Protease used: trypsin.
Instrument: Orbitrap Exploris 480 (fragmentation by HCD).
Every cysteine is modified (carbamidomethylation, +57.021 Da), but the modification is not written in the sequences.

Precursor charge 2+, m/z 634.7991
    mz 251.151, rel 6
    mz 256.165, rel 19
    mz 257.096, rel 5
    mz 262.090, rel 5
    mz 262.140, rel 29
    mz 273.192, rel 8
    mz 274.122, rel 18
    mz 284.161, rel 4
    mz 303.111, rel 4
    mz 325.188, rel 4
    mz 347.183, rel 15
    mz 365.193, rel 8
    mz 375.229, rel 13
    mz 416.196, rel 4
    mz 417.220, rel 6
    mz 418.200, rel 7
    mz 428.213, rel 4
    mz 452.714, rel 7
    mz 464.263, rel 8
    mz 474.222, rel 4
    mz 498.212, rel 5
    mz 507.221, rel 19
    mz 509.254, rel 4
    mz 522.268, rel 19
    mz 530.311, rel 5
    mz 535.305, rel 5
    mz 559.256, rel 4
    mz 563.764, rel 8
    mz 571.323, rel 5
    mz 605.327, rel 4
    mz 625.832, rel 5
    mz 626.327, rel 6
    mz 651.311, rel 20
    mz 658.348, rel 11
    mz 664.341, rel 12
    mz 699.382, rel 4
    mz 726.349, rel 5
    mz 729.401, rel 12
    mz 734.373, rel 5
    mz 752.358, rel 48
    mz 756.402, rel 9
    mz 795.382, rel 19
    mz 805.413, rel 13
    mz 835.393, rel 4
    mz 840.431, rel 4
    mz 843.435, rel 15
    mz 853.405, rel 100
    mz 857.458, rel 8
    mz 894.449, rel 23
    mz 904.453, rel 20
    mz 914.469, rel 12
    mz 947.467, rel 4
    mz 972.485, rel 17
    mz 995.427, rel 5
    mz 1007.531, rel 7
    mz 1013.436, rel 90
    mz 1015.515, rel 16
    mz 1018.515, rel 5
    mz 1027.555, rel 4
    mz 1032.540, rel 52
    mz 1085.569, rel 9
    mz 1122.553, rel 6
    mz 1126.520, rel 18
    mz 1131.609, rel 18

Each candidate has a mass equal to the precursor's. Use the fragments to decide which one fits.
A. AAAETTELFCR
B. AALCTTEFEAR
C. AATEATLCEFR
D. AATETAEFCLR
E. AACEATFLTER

Candidate B.

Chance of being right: 0.99
Labelled peaks: 853.405 y7 | 1013.436 y8 | 752.358 y6 | 651.311 y5 | 522.268 y4 | 256.165 b3 | 507.221 y8(2+) | 274.122 LC internal | 1126.520 y9 | 563.764 y9(2+) | 418.200 y7-H2O(2+) | 995.427 y8-H2O | 498.212 y8-H2O(2+) | 835.393 y7-H2O | 416.196 b4
Probably co-isolated: HVQVAEMVIDK, charge 2, m/z 634.84; its peaks: 262.140 y2 | 365.193 b3 | 464.263 b4 | 664.341 b6 | 734.373 y6 | 795.382 b7 | 805.413 y7 | 894.449 b8 | 1007.531 b9 | 1032.540 y9 | 1131.609 y10